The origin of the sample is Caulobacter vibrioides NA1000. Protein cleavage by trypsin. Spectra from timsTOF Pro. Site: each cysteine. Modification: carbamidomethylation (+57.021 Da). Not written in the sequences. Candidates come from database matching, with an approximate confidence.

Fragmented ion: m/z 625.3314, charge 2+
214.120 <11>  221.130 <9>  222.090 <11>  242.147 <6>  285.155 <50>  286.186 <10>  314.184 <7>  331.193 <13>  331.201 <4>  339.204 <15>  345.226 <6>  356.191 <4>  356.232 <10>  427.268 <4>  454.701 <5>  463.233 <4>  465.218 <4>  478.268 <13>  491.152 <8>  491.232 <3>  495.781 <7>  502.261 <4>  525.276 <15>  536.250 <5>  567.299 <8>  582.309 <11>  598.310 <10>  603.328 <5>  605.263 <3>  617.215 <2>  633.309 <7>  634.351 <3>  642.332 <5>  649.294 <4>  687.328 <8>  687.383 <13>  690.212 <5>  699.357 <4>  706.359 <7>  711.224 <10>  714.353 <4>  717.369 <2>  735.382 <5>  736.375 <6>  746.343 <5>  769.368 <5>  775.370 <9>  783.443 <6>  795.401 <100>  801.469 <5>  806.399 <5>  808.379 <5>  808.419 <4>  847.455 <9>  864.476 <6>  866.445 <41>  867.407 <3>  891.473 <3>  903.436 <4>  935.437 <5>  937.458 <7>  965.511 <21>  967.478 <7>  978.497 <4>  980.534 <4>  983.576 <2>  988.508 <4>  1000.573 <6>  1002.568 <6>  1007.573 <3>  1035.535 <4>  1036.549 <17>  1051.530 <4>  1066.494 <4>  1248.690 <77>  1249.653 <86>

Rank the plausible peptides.
1. VNAVAPGYFPSK, 99%

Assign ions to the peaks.
331.201 = y3+, 478.268 = y4+, 795.401 = y7+, 866.445 = y8+, 965.511 = y9+, 1036.549 = y10+, 214.120 = b2+, 285.155 = b3+, 339.204 = AVAP internal, 356.191 = NAVA internal, 465.218 = PGYF internal

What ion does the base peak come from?
The ion at m/z 795.401 is y7+, corresponding to the last 7 residues (PGYFPSK), charge 1+.

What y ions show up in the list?
y3, y4, y7, y8, y9 and y10.